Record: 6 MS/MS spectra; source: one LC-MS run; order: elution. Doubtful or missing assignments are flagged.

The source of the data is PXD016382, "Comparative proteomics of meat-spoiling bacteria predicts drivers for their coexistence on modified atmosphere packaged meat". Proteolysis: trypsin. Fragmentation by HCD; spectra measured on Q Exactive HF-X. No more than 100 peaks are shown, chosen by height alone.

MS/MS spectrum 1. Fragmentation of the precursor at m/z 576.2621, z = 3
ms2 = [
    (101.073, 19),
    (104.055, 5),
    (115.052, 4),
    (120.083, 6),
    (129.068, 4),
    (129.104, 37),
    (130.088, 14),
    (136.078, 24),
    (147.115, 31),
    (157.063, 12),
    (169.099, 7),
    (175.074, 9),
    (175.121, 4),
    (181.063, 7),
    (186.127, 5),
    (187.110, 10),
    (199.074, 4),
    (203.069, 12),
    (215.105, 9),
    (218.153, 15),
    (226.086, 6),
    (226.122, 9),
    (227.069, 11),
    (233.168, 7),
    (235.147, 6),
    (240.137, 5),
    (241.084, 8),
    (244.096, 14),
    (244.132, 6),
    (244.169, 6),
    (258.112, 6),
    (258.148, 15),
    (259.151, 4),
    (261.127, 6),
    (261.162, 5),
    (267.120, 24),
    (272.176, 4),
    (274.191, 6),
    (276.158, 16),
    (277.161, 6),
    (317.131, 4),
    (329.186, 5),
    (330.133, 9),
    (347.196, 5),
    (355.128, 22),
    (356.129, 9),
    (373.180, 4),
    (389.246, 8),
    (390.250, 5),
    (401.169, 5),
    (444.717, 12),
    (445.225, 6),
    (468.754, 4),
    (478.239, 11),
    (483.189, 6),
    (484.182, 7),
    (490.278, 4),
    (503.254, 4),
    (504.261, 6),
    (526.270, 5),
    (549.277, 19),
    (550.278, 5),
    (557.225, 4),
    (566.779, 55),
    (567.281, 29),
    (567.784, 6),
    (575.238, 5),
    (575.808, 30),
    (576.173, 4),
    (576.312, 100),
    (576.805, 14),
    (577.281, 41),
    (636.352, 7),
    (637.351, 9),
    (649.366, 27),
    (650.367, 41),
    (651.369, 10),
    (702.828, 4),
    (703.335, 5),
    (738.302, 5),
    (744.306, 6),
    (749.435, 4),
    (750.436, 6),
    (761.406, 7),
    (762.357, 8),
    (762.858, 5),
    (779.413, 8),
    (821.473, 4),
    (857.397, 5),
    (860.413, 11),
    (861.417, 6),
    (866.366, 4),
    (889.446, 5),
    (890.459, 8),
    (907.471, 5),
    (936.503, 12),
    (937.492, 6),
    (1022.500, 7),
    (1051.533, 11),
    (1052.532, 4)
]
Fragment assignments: none made
Match: unassigned

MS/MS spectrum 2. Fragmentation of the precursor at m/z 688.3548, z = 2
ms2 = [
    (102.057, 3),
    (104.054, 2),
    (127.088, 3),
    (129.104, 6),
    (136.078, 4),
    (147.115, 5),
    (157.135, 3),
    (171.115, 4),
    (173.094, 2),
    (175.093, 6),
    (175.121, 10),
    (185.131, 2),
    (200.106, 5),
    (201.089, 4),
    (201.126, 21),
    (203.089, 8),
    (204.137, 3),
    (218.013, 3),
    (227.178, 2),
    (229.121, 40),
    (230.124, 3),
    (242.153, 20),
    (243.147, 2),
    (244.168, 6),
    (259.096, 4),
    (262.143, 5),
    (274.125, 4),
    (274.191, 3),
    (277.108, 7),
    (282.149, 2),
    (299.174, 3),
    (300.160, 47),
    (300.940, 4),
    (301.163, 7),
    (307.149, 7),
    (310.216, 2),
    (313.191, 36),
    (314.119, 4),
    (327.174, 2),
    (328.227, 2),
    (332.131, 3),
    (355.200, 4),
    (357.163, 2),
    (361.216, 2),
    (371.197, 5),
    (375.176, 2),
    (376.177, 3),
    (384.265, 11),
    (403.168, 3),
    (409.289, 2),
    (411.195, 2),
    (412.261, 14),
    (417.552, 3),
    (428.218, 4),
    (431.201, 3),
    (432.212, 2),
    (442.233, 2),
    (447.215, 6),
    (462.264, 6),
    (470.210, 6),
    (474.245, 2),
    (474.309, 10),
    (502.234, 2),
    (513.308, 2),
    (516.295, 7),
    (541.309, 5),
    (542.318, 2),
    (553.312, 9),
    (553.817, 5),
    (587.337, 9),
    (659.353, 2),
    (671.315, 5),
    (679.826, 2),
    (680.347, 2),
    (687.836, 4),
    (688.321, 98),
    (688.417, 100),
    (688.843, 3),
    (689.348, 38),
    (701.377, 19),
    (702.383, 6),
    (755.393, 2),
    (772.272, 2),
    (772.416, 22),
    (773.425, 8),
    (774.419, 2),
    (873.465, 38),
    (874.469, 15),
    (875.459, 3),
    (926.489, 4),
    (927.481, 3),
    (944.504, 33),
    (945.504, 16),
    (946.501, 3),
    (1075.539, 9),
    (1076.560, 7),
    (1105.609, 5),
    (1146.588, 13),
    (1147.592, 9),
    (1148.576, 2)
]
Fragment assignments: none made
Match: unidentified

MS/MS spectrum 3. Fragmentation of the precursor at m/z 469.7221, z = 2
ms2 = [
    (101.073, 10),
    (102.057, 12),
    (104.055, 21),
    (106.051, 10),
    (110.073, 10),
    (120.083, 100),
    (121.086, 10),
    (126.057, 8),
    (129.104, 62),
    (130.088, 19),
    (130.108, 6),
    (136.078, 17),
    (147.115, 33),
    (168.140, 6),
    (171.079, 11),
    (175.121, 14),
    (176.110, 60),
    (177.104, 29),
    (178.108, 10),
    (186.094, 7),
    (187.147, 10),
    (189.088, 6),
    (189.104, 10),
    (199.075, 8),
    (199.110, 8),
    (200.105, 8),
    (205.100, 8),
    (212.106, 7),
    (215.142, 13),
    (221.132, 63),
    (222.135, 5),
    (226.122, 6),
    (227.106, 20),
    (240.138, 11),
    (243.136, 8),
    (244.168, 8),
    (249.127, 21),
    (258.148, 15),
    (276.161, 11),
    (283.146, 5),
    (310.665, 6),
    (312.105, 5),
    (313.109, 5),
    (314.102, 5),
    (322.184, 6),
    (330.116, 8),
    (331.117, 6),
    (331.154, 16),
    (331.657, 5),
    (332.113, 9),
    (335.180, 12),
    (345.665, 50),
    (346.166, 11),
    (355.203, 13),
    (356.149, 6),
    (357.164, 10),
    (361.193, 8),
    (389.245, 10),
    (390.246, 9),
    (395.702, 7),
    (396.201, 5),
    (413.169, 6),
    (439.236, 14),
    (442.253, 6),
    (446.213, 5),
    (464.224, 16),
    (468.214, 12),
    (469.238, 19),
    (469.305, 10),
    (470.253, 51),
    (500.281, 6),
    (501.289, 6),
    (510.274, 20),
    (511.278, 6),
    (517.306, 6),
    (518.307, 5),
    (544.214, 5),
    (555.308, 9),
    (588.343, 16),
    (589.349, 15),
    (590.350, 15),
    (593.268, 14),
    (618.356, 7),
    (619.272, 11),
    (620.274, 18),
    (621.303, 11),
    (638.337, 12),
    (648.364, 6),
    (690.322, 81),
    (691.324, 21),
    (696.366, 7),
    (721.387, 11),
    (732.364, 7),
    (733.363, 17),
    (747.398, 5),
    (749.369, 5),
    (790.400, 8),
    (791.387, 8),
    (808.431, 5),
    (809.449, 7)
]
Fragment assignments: 147.115 [y(1) +K]; 335.180 [y(3) +GM]; 464.224 [y(4) +E]; 593.268 [y(5) +E]; 690.322 [y(6) +P]; 345.665 [y(6)(2+)]; 249.127 [b(2) +FT]; 129.104 [y(1)-H2O]; 130.088 [y(1)-NH3]; 446.213 [y(4)-H2O]; 221.132 [a(2)]; 356.149 [int. PEE]; 413.169 [int. PEEG]; 544.214 [int. PEEGM]; 102.057 [Imm-E]; 104.055 [Imm-M]; 120.083 [Imm-F]; 121.086 [Imm-F isotope]; 130.108 [y(1)-H2O isotope]; 222.135 [a(2) isotope]; 346.166 [y(6)(2+) isotope]; 691.324 [y(6) isotope]
Match: FTPEEGMK (85%)
Explained intensity: 40%
Order not fixed by the main ion series: F1-T2, G6-M7

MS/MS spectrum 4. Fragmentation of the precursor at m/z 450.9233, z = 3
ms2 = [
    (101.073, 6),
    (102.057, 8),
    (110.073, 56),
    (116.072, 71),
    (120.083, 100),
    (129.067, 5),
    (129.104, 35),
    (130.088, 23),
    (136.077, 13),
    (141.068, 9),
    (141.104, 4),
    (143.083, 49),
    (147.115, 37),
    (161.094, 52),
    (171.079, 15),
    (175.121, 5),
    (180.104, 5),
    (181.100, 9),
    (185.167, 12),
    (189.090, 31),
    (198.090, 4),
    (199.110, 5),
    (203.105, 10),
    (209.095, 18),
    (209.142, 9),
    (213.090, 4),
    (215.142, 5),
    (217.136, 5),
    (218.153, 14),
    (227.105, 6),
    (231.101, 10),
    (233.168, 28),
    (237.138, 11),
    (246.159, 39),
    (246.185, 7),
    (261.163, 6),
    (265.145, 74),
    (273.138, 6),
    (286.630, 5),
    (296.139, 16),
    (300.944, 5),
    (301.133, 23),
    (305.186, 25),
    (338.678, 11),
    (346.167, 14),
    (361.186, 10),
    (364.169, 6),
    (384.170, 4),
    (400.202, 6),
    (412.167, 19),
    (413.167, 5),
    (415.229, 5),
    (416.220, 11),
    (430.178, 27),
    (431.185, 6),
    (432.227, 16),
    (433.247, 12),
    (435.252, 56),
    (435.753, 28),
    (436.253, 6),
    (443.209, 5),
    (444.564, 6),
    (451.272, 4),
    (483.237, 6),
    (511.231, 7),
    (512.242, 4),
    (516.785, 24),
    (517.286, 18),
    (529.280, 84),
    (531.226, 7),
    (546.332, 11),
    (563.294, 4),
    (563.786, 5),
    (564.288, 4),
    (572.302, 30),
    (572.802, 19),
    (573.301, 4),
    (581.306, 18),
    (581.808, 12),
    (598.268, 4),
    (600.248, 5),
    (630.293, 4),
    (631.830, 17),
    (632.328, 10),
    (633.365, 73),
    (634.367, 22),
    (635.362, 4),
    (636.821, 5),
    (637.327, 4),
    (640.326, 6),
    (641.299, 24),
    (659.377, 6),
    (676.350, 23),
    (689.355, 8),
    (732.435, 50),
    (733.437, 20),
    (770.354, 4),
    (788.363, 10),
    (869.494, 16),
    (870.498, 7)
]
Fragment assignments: none made
Match: not identified

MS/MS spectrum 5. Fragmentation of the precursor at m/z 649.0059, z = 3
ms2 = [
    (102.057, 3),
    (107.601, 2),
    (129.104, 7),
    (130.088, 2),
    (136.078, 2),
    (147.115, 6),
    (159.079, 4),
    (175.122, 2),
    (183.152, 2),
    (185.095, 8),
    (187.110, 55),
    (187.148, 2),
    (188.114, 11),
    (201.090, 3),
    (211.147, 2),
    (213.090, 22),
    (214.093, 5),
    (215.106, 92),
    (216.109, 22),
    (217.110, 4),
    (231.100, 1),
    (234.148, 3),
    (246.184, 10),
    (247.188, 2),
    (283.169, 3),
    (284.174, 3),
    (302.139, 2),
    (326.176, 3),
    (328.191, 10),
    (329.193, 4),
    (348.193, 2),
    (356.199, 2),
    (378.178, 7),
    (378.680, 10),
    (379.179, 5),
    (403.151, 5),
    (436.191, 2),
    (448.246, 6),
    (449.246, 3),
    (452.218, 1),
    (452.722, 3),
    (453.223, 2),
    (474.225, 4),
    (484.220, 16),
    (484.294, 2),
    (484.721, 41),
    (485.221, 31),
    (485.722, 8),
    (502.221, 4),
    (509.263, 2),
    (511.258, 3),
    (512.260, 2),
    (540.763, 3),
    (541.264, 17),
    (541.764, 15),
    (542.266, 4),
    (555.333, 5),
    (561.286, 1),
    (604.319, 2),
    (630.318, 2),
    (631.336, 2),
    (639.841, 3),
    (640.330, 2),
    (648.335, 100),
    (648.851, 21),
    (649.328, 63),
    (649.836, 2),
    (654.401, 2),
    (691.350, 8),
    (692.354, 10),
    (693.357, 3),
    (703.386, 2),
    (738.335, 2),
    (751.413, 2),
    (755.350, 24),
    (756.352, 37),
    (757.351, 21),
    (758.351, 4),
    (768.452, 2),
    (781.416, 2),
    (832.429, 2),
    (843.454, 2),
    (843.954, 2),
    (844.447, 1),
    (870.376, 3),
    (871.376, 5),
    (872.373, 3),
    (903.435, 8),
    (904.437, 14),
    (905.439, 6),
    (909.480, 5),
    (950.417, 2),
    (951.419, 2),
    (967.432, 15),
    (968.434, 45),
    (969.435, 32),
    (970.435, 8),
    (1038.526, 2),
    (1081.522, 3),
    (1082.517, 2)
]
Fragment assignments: none made
Match: unassigned

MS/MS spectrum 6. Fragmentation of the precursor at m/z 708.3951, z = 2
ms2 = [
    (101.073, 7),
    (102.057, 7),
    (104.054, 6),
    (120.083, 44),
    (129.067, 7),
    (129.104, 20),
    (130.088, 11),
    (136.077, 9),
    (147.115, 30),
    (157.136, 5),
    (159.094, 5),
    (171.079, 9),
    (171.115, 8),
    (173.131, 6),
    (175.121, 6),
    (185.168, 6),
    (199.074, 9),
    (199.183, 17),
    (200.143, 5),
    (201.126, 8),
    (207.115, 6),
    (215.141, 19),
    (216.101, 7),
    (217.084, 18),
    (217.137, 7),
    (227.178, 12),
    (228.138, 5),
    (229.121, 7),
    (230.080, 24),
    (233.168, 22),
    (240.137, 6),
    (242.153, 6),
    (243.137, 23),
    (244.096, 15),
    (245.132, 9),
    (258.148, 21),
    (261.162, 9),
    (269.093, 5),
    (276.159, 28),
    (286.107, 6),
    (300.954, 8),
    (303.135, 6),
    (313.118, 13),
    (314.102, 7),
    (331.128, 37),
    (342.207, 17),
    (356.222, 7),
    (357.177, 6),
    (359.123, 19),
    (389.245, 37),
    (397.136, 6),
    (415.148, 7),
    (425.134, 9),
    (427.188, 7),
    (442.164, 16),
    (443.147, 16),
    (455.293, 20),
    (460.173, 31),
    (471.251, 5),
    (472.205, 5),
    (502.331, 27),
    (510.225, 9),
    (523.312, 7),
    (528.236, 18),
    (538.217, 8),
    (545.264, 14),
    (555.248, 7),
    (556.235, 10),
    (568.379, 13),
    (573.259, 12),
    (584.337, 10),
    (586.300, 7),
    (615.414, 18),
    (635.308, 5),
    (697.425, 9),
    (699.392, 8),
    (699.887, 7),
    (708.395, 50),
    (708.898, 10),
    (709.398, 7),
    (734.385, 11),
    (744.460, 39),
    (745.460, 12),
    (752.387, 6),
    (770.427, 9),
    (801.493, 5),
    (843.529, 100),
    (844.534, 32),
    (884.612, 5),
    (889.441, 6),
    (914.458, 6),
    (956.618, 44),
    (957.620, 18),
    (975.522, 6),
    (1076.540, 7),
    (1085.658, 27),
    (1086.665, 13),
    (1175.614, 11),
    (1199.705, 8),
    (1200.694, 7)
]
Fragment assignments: none made
Match: no confident match